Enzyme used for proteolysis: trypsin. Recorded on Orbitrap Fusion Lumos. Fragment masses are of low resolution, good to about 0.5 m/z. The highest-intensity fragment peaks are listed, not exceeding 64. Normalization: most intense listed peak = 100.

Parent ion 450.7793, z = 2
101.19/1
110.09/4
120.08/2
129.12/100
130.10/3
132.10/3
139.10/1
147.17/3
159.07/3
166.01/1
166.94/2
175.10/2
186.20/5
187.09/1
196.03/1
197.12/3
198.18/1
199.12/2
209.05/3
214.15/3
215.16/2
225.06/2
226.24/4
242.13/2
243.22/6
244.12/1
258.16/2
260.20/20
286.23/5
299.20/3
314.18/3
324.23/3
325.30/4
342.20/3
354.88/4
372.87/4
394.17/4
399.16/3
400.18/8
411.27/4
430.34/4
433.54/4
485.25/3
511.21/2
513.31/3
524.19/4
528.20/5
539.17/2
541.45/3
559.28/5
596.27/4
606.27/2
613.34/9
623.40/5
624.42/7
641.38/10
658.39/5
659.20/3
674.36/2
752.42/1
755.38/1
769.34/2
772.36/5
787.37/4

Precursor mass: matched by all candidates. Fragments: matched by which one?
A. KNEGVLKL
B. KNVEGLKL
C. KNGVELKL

KNVEGLKL, labeled B. Totals of matched b and y ions: 10 for A, 13 for B and 10 for C.

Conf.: 99%
Fragment ions: 260.20 y2, 641.38 b6 or y6-NH3, 613.34 a6, 623.40 b6-H2O, 772.36 y7, 528.20 b5, 559.28 y5, 658.39 y6, 430.34 y4, 342.20 b3, 132.10 y1, 324.23 b3-H2O, 314.18 a3, 769.34 b7, 511.21 b5-NH3, 242.13 y2-H2O